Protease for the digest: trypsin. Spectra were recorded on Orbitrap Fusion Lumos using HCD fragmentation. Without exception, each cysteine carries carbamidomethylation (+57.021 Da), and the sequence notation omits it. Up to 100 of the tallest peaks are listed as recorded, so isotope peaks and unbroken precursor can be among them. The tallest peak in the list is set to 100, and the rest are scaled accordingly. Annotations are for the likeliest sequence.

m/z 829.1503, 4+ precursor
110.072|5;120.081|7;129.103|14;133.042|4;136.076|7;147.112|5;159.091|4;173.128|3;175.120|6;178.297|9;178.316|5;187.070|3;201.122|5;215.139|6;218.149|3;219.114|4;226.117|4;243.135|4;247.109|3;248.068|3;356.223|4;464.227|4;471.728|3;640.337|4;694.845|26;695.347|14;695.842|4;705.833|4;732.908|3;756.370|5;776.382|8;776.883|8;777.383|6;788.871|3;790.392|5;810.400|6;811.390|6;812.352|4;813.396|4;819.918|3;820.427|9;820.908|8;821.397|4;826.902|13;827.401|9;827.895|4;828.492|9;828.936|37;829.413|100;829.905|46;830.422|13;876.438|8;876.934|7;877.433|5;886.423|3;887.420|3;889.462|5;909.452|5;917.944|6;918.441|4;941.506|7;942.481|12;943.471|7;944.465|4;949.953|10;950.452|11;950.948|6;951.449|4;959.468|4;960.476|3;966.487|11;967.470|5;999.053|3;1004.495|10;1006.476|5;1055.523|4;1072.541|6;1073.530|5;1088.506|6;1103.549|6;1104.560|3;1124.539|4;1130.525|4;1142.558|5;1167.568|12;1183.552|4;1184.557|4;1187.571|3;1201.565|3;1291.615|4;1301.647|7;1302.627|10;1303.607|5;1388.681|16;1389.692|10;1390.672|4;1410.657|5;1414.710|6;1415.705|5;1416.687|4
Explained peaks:
* 110.07 = immonium H
* 133.04 = immonium C(cam)
* 136.08 = immonium Y
* 175.12 = y1
* 471.73 = b9++
* 694.85 = y12++
* 695.35 = y12++ 13C
* 695.84 = y12++ 13C2
* 776.38 = y13++
* 776.88 = y13++ 13C
* 777.38 = y13++ 13C2
* 810.40 = y6
* 813.40 = b8
* 826.90 = y14++
* 827.40 = y14++ 13C
* 827.90 = y14++ 13C2
* 876.44 = y15++
* 876.93 = y15++ 13C
* 877.43 = y15++ 13C2
* 909.45 = y7
* 949.95 = y16++
* 950.45 = y16++ 13C
* 950.95 = y16++ 13C2
* 951.45 = y16++ 13C3
* 966.49 = y8
* 1006.48 = y17++
* 1055.52 = b10
* 1103.55 = y9
* 1104.56 = y9 13C
* 1124.54 = b11-H2O
* 1142.56 = b11
* 1187.57 = y10-NH3
* 1291.62 = y11
* 1388.68 = y12
* 1389.69 = y12 13C
Best match: VKAEQAGEELSCIM[Oxidation]VTYPSTHGVYEETIR (confident)
PTMs: oxidation on M14
Formula: C142H225N37O50S2
Calculated mass: 3312.5642 Da
Backbone bonds with an ion: 16 of 28
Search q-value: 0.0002
Order not fixed by the main ion series: V1-E8, S19-T20, Y24-I28